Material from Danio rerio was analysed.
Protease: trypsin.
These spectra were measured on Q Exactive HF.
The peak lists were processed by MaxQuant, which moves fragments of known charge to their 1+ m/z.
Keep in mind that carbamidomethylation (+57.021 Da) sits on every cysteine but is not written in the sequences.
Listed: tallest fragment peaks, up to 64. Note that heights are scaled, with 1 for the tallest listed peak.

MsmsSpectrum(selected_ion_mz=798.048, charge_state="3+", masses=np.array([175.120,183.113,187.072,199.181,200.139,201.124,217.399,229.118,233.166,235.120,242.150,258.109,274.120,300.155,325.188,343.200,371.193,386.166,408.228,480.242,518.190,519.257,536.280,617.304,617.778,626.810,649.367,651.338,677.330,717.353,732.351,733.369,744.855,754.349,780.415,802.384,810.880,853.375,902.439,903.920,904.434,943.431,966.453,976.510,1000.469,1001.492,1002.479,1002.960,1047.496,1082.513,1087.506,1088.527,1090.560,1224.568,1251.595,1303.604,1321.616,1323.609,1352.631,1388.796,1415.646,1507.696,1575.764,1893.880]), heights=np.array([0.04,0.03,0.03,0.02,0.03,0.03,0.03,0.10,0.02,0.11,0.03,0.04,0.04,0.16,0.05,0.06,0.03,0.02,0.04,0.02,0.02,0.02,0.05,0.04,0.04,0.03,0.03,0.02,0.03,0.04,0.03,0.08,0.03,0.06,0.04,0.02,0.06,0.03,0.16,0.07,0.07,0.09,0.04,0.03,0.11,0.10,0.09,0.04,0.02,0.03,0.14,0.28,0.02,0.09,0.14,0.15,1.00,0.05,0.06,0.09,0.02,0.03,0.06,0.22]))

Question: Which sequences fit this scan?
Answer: IDAAQSWLADPHSGPEGEENIR
Chance of being right: 0.90

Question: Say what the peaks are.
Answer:
175.120 y1+
187.072 int(DA)
201.124 a2+
229.118 b2+
235.120 int(PH)
258.109 int(DAA)
274.120 int(SW)
300.155 b3+
343.200 a4+
371.193 b4+
386.166 int(DAAQ)
717.353 y6+
754.349 y14++
802.384 y15-NH3++
810.880 y15++
903.920 y16++
1000.469 y9+
1002.479 y18-H2O++
1002.960 y18-NH3++
1082.513 y20++
1087.506 y10+
1224.568 y11+
1303.604 y12-H2O+
1321.616 y12+
1507.696 y14+
1893.880 y17+

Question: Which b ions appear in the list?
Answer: b2, b3 and b4.

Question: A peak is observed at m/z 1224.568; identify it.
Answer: The ion y11+ gives the peak at m/z 1224.568; it corresponds to the last 11 residues (HSGPEGEENIR), charge 1+.

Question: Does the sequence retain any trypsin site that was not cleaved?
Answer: No, none.